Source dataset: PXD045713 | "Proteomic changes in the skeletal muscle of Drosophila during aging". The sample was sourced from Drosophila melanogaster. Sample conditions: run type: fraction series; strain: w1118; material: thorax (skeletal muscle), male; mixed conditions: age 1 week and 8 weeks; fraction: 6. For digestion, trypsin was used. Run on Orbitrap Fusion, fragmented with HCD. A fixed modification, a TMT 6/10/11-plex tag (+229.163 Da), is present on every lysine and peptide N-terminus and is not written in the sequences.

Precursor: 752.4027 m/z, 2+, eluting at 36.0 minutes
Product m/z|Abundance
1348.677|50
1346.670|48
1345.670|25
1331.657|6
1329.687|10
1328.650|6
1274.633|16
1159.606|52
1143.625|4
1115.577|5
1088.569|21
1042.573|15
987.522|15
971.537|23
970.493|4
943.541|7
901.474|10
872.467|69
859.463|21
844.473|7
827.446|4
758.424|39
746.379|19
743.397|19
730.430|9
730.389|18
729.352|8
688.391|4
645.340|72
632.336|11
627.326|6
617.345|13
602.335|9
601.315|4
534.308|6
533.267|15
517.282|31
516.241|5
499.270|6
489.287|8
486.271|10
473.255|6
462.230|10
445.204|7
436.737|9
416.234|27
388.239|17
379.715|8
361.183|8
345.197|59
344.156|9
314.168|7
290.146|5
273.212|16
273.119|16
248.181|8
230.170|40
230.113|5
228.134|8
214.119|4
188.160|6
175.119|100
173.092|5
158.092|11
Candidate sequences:
1) DATQLNVATADR (0.99)
Modified residues: only the fixed ones; Error: +1.1 ppm; Intensity explained: 75%; Neutral mass: 1502.791 Da; Order taken from the database: none
Labelled peaks:
158.092,y1-NH3
173.092,AT internal
175.119,y1
214.119,NV internal
228.134,LN internal
230.113,TQ internal
230.170,cleaved tag
273.119,y2-NH3
290.146,y2
344.156,y3-NH3
345.197,b1
361.183,y3
388.239,a2
416.234,b2
445.204,y4-NH3
462.230,y4
489.287,a3
499.270,b3-H2O
516.241,y5-NH3
517.282,b3
533.267,y5
617.345,a4
627.326,b4-H2O
632.336,y6
645.340,b4
729.352,y7-NH3
730.430,a5
743.397,precursor-H2O^2+
746.379,y7
758.424,b5
844.473,a6
859.463,y8
872.467,b6
943.541,a7
970.493,y9-NH3
971.537,b7
987.522,y9
1042.573,b8
1088.569,y10
1143.625,b9
1159.606,y11
1329.687,b11